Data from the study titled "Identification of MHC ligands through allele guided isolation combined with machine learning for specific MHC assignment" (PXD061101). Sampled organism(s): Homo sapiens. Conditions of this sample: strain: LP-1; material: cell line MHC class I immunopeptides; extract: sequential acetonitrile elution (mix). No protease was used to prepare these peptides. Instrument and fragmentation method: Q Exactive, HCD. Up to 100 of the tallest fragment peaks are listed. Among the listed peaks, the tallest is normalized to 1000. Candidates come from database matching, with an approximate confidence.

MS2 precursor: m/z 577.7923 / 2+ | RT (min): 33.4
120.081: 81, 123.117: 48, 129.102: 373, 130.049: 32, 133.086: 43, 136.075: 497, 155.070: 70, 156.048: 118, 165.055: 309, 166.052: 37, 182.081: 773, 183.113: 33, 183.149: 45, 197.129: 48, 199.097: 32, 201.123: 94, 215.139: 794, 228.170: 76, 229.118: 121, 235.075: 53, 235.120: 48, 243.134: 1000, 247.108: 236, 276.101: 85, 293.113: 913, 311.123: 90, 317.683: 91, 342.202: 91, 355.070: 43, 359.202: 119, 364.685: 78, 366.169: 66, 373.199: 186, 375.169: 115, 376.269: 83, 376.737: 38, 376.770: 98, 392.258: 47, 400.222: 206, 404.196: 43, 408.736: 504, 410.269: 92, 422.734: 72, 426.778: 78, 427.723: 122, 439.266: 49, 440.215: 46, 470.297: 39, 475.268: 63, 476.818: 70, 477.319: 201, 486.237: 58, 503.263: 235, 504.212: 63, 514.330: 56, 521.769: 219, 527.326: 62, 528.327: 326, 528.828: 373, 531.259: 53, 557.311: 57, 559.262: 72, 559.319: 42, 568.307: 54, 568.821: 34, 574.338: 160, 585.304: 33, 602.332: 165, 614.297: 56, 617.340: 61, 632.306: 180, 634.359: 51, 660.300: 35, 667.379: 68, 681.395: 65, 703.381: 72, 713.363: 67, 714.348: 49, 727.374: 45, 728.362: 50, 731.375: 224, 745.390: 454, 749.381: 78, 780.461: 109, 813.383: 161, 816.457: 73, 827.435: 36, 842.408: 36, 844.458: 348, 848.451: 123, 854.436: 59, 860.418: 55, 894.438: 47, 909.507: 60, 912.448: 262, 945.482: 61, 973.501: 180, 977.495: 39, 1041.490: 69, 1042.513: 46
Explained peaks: 182.08 is y1; 311.12 is y2; 813.38 is y6; 912.45 is y7; 1041.49 is y8; 243.13 is b2; 342.20 is b3; 470.30 is b4; 745.39 is b6; 373.20 is b6^2; 844.46 is b7; 422.73 is b7^2; 973.50 is b8; 293.11 is y2-H2O; 749.38 is y6-CH4SO; 848.45 is y7-CH4SO; 894.44 is y7-H2O; 977.50 is y8-CH4SO; 681.40 is b6-CH4SO; 727.37 is b6-H2O; 728.36 is b6-NH3; 364.69 is b6-NH3^2; 780.46 is b7-CH4SO; 827.44 is b7-NH3; 909.51 is b8-CH4SO; 215.14 is a2; 201.12 is internal-EV-CO; 228.17 is internal-VK; 229.12 is internal-EV; 276.10 is internal-M[Oxidation]Q; 375.17 is internal-M[Oxidation]QV; 404.20 is internal-KM[Oxidation]Q; 503.26 is internal-VKM[Oxidation]Q; 504.21 is internal-M[Oxidation]QVE; 136.08 is imm Y
Best hit: LEVKM[Oxidation]QVEY
Estimated probability: 0.99
Could also be: -
Mods: oxidation on M5; Formula: C51H83N11O17S; Calculated monoisotopic mass: 1153.5689 Da; Intensity explained: 53%; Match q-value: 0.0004; Species: Homo sapiens; Observed mass: 1153.570 Da; Residues the ladder does not order: M5-Q6